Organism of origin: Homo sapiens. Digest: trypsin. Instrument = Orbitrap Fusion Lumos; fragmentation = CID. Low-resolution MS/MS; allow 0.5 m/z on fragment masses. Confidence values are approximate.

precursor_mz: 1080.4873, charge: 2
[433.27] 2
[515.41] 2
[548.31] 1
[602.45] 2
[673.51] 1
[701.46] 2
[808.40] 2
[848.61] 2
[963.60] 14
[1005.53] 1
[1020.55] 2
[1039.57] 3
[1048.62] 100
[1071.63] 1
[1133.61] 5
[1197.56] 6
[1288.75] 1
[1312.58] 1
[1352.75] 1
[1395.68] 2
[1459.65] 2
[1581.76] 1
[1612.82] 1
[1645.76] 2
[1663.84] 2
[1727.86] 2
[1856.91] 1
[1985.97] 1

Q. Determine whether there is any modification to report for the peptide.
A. Yes: a TMT 6/10/11-plex tag on the N-terminus and oxidation on M9.

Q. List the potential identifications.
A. (+229.16)-GVESVFDIM(+15.99)EMEDEER
Posterior probability: 0.98

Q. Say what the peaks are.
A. 433.27 y3; 515.41 b3; 548.31 y4; 602.45 b4; 701.46 b5; 808.40 y6; 963.60 b7; 1048.62 a8; 1197.56 y9; 1352.75 b10; 1459.65 y11; 1612.82 b12; 1727.86 b13; 1985.97 b15

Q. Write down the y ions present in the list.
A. y3, y4, y6, y9 and y11.

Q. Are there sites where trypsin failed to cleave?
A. No missed cleavages.

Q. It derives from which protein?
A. U5 small nuclear ribonucleoprotein 200 kDa helicase (SNRNP200, O75643), residues 1978 to 1993.

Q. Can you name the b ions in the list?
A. b3, b4, b5, b7, b10, b12, b13 and b15.